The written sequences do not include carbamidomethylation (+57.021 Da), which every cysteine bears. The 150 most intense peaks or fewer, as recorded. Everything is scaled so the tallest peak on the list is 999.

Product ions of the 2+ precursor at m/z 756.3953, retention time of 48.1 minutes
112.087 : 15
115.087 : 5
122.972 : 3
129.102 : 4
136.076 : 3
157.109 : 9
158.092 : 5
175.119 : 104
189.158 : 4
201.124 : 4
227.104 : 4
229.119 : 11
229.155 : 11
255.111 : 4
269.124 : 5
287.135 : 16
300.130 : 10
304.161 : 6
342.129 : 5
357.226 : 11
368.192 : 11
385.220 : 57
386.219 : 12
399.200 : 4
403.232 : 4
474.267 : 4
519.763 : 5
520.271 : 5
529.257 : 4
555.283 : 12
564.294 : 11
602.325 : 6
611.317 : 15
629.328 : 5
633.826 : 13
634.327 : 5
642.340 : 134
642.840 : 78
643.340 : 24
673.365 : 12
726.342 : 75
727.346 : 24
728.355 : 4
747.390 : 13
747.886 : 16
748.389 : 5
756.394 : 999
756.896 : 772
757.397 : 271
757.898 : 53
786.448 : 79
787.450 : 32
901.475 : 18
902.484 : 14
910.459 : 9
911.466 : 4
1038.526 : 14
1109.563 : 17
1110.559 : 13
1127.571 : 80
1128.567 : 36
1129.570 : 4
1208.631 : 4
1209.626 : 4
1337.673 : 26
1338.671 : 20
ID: IDRPEDLAQAVER
Confidence: 0.99
Modified residues: none; Calculated mass: 1510.7740 Da; Matched intensity: 98%; Protein: ATP-dependent carboxylate-amine ligase domain protein, ATP-grasp (Pden_3552, A1B7X8); Precursor neutral mass: 1510.776 Da
Peak labels: 175.119 is y1 +R, 304.161 is y2 +E, 403.232 is y3 +V, 474.267 is y4 +A, 602.325 is y5 +Q, 673.365 is y6 +A, 786.448 is y7 +L, 901.475 is y8 +D, 1127.571 is y10 +PE, 564.294 is y10²⁺, 642.340 is y11²⁺ +R, 229.119 is b2 +ID, 385.220 is b3 +R, 611.317 is b5 +PE, 726.342 is b6 +D, 910.459 is b8 +LA, 1038.526 is b9 +Q, 519.763 is b9²⁺, 1109.563 is b10 +A, 555.283 is b10²⁺, 1208.631 is b11 +V, 1337.673 is b12 +E, 157.109 is y1-H2O, 158.092 is y1-NH3, 287.135 is y2-NH3, 633.826 is y11-NH3²⁺, 368.192 is b3-NH3, 201.124 is a2, 357.226 is a3, 747.390 is precursor-H2O²⁺, 747.886 is precursor-NH3²⁺, 756.394 is precursor²⁺, 227.104 is int. PE, 342.129 is int. PED, 112.087 is R-NH3 immonium, 634.327 is y11-NH3²⁺+i, 642.840 is y11²⁺+i, 643.340 is y11²⁺+2i, 727.346 is b6+i, 728.355 is b6+2i, 748.389 is precursor-NH3²⁺+i, 756.896 is precursor²⁺+i, 757.397 is precursor²⁺+2i, 757.898 is precursor²⁺+3i, 787.450 is y7+i, 902.484 is y8+i, 911.466 is b8+i, 1110.559 is b10+i, 1128.567 is y10+i, 1129.570 is y10+2i, 1209.626 is b11+i, 1338.671 is b12+i

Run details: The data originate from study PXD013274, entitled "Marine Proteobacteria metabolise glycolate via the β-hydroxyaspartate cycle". Species: Paracoccus denitrificans PD1222. The proteins underwent trypsin digestion. Data acquired on Q Exactive.